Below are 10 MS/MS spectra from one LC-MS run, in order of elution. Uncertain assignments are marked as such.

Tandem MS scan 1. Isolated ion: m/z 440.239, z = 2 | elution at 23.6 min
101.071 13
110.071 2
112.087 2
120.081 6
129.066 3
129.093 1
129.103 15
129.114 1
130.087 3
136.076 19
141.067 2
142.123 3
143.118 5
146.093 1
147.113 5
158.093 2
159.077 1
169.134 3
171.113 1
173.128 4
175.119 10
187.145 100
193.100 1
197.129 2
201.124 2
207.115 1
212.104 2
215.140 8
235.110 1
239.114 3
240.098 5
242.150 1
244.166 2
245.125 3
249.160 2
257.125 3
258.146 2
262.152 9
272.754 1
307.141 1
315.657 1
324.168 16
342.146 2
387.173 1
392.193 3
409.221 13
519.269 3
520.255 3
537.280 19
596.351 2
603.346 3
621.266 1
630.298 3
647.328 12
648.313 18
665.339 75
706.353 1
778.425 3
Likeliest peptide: TIQQFSR, favoured, 75%; or TLQQFSR, outside chance, 25%
Interpreted peaks under the best match: {"175.12": "y1", "262.15": "y2", "409.22": "y3", "537.28": "y4", "665.34": "y5", "778.43": "y6", "215.14": "b2", "158.09": "y1-NH3", "245.13": "y2-NH3", "392.19": "y3-NH3", "519.27": "y4-H2O", "520.26": "y4-NH3", "647.33": "y5-H2O", "648.31": "y5-NH3", "324.17": "y5-H2O++", "197.13": "b2-H2O", "187.15": "a2", "207.12": "internal FS-CO", "235.11": "internal FS", "242.15": "internal IQ", "257.13": "internal QQ", "101.07": "imm(Q)", "112.09": "imm(R-NH3)", "120.08": "imm(F)", "129.11": "imm(R)"}

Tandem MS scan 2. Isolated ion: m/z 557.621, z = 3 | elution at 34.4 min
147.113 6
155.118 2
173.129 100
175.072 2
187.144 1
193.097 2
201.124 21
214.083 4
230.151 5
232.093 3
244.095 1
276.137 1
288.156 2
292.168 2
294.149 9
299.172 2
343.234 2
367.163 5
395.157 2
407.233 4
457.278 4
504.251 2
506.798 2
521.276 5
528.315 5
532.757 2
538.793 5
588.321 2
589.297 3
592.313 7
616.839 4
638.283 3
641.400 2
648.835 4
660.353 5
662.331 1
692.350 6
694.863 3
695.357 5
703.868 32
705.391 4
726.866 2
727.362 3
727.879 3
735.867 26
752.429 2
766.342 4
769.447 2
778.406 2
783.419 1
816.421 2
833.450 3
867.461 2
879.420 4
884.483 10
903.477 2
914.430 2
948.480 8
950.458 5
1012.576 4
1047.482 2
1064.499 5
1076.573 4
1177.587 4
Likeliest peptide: TVSSGYKDQLANLM[Oxidation]K, secure, 99%
Formula: C71H119N19O25S
Explained intensity: 82%
Order not fixed by the main ion series: T1-V2, G5-Y6
Interpreted peaks: {"147.11": "y1", "294.15": "y2", "407.23": "y3", "521.28": "y4", "592.31": "y5", "705.39": "y6", "833.45": "y7", "948.48": "y8", "1076.57": "y9", "538.79": "y9++", "648.84": "y11++", "692.35": "y12++", "735.87": "y13++", "201.12": "b2", "288.16": "b3", "230.15": "y2-CH4SO", "276.14": "y2-H2O", "343.23": "y3-CH4SO", "457.28": "y4-CH4SO", "504.25": "y4-NH3", "528.32": "y5-CH4SO", "641.40": "y6-CH4SO", "884.48": "y8-CH4SO", "1012.58": "y9-CH4SO", "616.84": "y11-CH4SO++", "660.35": "y12-CH4SO++", "703.87": "y13-CH4SO++", "726.87": "y13-H2O++", "173.13": "a2", "175.07": "internal SS", "214.08": "internal SSG-H2O", "232.09": "internal SSG", "244.10": "internal DQ", "292.17": "internal YK", "299.17": "internal LAN", "395.16": "internal SSGY", "727.36": "y13-H2O++ isotope"}

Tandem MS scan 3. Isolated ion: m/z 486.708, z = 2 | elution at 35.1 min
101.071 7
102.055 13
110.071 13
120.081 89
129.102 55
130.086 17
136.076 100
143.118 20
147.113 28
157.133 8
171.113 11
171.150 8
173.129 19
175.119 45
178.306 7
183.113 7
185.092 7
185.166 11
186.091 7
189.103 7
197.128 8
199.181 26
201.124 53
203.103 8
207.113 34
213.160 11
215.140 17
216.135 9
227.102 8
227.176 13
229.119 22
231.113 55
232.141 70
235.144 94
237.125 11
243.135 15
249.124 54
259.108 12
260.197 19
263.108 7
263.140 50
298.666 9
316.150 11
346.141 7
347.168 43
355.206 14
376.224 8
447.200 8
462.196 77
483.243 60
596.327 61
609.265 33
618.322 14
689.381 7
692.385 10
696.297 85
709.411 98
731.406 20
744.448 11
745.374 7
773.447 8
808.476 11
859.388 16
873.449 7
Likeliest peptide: EFSFDDGR, secure, 99%
Formula: C42H57N11O16
Explained intensity: 31%
Order not fixed by the main ion series: E1-F2
Interpreted peaks: {"175.12": "y1", "232.14": "y2", "347.17": "y3", "462.20": "y4", "609.27": "y5", "696.30": "y6", "259.11": "b2-H2O", "346.14": "b3-H2O", "102.06": "a1", "249.12": "a2", "120.08": "imm(F)"}
Probable second peptide in the scan: YVILGNHR, 2+, precursor 486.28. Ions: b2 263.14, b3 376.22, y4 483.24, y5 596.33, y6 709.41, y7 808.48

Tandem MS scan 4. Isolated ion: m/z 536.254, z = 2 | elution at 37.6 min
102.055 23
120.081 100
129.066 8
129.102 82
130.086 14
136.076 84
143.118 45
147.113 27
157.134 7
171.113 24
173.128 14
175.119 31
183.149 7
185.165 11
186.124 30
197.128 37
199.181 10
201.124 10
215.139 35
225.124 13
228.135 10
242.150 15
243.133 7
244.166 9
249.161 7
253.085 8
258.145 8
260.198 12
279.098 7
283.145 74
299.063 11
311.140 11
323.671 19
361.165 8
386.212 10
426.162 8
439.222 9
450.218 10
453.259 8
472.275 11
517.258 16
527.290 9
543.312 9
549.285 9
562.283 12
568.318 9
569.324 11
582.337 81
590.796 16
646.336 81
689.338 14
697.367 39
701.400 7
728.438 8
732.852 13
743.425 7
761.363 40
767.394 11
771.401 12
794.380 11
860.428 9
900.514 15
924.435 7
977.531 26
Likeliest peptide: FYDPVM[Oxidation]GAR, secure, 98%
Formula: C48H70N12O14S
Explained intensity: 45%
Order not fixed by the main ion series: M6-A8
Interpreted peaks: {"175.12": "y1", "450.22": "y4", "549.29": "y5", "646.34": "y6", "323.67": "y6++", "761.36": "y7", "924.44": "y8", "311.14": "b2", "426.16": "b3", "582.34": "y6-CH4SO", "697.37": "y7-CH4SO", "860.43": "y8-CH4SO", "283.15": "a2", "120.08": "imm(F)", "136.08": "imm(Y)"}

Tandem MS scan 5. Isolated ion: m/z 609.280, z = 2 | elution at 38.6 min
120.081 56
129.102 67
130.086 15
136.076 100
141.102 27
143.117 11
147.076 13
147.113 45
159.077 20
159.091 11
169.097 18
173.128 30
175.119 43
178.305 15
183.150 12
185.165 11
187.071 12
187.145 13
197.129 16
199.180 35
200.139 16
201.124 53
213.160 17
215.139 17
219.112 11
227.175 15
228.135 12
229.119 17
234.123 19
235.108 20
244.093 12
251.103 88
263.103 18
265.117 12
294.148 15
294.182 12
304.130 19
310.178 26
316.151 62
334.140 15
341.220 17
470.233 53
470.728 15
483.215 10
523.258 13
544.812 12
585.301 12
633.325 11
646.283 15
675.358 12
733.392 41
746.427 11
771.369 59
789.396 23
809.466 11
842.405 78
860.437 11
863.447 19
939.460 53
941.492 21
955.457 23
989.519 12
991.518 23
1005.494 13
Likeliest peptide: DYPAGEQYFK, secure, 99%
Formula: C57H76N12O18
Explained intensity: 40%
Order not fixed by the main ion series: D1-Y2, G5-E6, Q7-Y8
Interpreted peaks: {"147.11": "y1", "294.18": "y2", "585.30": "y4", "771.37": "y6", "842.41": "y7", "939.46": "y8", "470.23": "y8++", "129.10": "y1-H2O", "130.09": "y1-NH3", "251.10": "a2", "646.28": "internal PAGEQY", "120.08": "imm(F)", "136.08": "imm(Y)"}

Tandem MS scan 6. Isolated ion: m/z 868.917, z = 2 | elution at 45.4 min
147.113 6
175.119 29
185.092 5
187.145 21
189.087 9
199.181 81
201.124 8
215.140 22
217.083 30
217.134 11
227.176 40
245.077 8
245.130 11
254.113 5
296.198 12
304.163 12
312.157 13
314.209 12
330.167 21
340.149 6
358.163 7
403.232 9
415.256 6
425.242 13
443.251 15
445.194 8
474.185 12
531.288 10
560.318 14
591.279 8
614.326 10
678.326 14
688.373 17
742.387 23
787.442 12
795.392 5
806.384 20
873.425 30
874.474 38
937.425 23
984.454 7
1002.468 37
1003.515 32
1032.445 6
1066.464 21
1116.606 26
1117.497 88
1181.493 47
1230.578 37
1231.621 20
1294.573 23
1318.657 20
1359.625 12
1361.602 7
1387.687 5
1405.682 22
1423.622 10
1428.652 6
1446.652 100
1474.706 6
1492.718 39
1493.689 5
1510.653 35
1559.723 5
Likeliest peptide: IISEIDEMQM[Oxidation]QVER, secure, 99%
Formula: C71H121N19O27S2
Explained intensity: 65%
Order not fixed by the main ion series: none
Interpreted peaks: {"175.12": "y1", "304.16": "y2", "403.23": "y3", "531.29": "y4", "678.33": "y5", "806.38": "y6", "937.43": "y7", "1066.46": "y8", "1181.49": "y9", "1294.57": "y10", "1423.62": "y11", "1510.65": "y12", "227.18": "b2", "314.21": "b3", "443.25": "b4", "614.33": "y5-CH4SO", "742.39": "y6-CH4SO", "873.43": "y7-CH4SO", "1002.47": "y8-CH4SO", "1117.50": "y9-CH4SO", "1230.58": "y10-CH4SO", "1359.63": "y11-CH4SO", "1446.65": "y12-CH4SO", "296.20": "b3-H2O", "425.24": "b4-H2O", "199.18": "a2", "415.26": "a4", "312.16": "internal ISE-H2O", "330.17": "internal ISE", "340.15": "internal EID-H2O", "358.16": "internal EID", "445.19": "internal SEID"}

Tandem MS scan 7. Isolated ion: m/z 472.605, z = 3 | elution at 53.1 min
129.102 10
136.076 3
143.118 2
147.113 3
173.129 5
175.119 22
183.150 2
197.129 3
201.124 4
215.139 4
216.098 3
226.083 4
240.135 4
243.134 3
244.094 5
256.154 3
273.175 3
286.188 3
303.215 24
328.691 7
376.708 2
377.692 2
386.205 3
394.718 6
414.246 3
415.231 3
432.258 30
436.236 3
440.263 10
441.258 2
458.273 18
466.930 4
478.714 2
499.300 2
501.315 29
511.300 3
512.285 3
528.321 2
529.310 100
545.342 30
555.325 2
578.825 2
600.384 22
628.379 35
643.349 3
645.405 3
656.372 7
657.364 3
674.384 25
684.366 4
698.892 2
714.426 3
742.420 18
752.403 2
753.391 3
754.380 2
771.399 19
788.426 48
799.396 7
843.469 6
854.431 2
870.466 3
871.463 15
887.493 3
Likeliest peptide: RLTSAVNEIEKR, secure, 99%
Formula: C59H106N20O20
Explained intensity: 88%
Order not fixed by the main ion series: R1-S4
Interpreted peaks: {"175.12": "y1", "303.22": "y2", "432.26": "y3", "545.34": "y4", "273.18": "y4++", "674.38": "y5", "788.43": "y6", "394.72": "y6++", "887.49": "y7", "458.27": "b4", "529.31": "b5", "628.38": "b6", "742.42": "b7", "871.46": "b8", "436.24": "b8++", "286.19": "y2-NH3", "414.25": "y3-H2O", "415.23": "y3-NH3", "656.37": "y5-H2O", "657.36": "y5-NH3", "328.69": "y5-H2O++", "771.40": "y6-NH3", "386.21": "y6-NH3++", "870.47": "y7-NH3", "440.26": "b4-H2O", "511.30": "b5-H2O", "512.29": "b5-NH3", "256.15": "b5-H2O++", "854.43": "b8-NH3", "501.32": "a5", "600.38": "a6", "714.43": "a7", "843.47": "a8", "466.93": "precursor-NH3+++", "197.13": "internal LT-H2O", "215.14": "internal LT", "216.10": "internal NE-CO", "226.08": "internal NE-H2O", "243.13": "internal EI", "244.09": "internal NE"}

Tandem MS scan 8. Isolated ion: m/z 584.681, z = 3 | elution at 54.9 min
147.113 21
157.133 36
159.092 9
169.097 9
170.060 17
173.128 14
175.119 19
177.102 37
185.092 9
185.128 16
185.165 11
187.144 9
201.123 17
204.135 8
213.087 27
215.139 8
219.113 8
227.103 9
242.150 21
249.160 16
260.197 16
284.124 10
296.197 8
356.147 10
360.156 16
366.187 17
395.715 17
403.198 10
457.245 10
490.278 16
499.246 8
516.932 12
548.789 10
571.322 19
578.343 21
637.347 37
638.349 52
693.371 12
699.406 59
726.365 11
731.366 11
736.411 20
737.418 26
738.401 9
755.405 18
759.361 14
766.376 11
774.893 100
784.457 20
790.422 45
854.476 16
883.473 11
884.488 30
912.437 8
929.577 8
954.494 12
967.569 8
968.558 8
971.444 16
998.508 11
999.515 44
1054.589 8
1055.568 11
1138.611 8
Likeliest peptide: AIGLPEELIQKGKDIK, probable, 90%
Formula: C79H138N20O24
Explained intensity: 18%
Order not fixed by the main ion series: A1-I2, P5-L8, I9-D14
Interpreted peaks: {"147.11": "y1", "260.20": "y2", "929.58": "y8", "699.41": "y12++", "784.46": "y14++", "185.13": "b2", "242.15": "b3", "738.40": "b14-NH3++", "157.13": "a2"}
Probable second peptide in the scan: APDFVFFAPR, 2+, precursor 583.80. Ions: b2 169.10, y1 175.12, b3 284.12, y4 490.28, y5 637.35, y6 736.41, y8 998.51

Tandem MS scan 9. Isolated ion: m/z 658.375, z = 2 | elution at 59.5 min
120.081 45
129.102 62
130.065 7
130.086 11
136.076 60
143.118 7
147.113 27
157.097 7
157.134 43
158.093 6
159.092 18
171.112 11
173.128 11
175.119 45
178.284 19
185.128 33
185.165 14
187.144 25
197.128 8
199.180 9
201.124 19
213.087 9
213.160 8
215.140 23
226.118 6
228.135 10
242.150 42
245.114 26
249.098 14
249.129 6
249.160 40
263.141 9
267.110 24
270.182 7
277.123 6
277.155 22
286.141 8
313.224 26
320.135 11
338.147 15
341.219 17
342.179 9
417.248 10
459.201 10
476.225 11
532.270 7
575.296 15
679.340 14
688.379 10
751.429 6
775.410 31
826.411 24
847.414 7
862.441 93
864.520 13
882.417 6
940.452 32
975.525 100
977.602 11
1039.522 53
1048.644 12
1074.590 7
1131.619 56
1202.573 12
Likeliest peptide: ALGVLSSLVWDR, secure, 99%
Formula: C60H98N16O17
Explained intensity: 42%
Order not fixed by the main ion series: A1-L2, W10-D11
Interpreted peaks: {"175.12": "y1", "476.23": "y3", "575.30": "y4", "688.38": "y5", "775.41": "y6", "862.44": "y7", "975.53": "y8", "1074.59": "y9", "1131.62": "y10", "185.13": "b2", "242.15": "b3", "341.22": "b4", "158.09": "y1-NH3", "459.20": "y3-NH3", "157.13": "a2", "313.22": "a4", "270.18": "internal LGV", "159.09": "imm(W)"}

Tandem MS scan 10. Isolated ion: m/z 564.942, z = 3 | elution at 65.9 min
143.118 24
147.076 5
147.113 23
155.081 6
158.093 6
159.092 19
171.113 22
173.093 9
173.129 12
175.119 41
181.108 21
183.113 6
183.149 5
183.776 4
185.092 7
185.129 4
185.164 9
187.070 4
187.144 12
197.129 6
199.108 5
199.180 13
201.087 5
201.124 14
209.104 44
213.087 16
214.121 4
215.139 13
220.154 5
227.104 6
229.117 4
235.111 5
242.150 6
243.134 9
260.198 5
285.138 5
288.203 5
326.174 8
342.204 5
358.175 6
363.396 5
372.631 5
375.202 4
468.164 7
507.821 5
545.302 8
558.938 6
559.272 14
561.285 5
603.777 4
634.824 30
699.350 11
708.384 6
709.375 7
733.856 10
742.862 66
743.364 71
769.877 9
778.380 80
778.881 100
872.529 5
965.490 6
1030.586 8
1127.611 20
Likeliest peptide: HASEFREQYGIAER, secure, 99%
Formula: C73H109N23O24
Explained intensity: 57%
Order not fixed by the main ion series: R6-Y9, G10-I11, A12-E13
Interpreted peaks: {"175.12": "y1", "375.20": "y3", "545.30": "y5", "561.29": "y9++", "634.82": "y10++", "699.35": "y11++", "742.86": "y12++", "778.38": "y13++", "209.10": "b2", "158.09": "y1-NH3", "358.18": "y3-NH3", "733.86": "y12-H2O++", "181.11": "a2", "558.94": "precursor-H2O+++", "559.27": "precursor-NH3+++", "242.15": "internal GIA", "743.36": "y12++ isotope", "778.88": "y13++ isotope"}

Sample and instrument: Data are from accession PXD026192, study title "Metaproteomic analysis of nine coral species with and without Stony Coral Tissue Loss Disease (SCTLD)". Sample conditions: organism: Pseudodiploria strigosa; material: coral nubbin (tissue with skeleton). Protease for the digest: trypsin. Measured on Orbitrap Fusion Lumos.